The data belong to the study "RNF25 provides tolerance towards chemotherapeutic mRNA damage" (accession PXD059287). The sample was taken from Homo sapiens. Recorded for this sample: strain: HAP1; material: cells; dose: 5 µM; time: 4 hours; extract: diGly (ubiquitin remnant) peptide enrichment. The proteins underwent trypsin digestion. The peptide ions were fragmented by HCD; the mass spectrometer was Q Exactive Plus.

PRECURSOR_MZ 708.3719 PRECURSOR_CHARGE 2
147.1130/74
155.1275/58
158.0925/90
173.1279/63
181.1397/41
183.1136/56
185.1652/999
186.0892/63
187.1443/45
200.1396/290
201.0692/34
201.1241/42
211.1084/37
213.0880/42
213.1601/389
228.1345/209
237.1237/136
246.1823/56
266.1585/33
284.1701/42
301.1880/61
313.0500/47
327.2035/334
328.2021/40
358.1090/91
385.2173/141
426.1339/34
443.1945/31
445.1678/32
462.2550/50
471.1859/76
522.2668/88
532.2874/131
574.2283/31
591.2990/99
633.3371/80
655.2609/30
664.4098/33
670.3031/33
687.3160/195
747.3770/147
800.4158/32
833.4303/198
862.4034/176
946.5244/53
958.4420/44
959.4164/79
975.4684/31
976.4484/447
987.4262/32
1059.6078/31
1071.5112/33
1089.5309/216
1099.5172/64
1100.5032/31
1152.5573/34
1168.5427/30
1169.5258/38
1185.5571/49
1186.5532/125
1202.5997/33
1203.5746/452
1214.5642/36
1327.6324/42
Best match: VINLNDNTFTEK[Label:13C(6)15N(2)]
Probability correct: 99%
Monoisotopic mass: 1414.7184 Da; Error: +7.7 ppm; Matched intensity: 65%; Bond coverage: 10 of 11; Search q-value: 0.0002; Stretches of unproven order: V1-I2
Annotated peaks:
y1+	155.13
a2+	185.17
internal IN-CO	200.14
b2+	213.16
internal IN	228.13
y2-H2O+	266.16
y2+	284.17
b3+	327.20
y3+	385.22
internal NDNT	445.17
y4+	532.29
y5+	633.34
y6+	747.38
y7+	862.40
y8-H2O+	958.44
y8-NH3+	959.42
y8+	976.45
y9+	1089.53
y10-H2O+	1185.56
y10-NH3+	1186.55
y10+	1203.57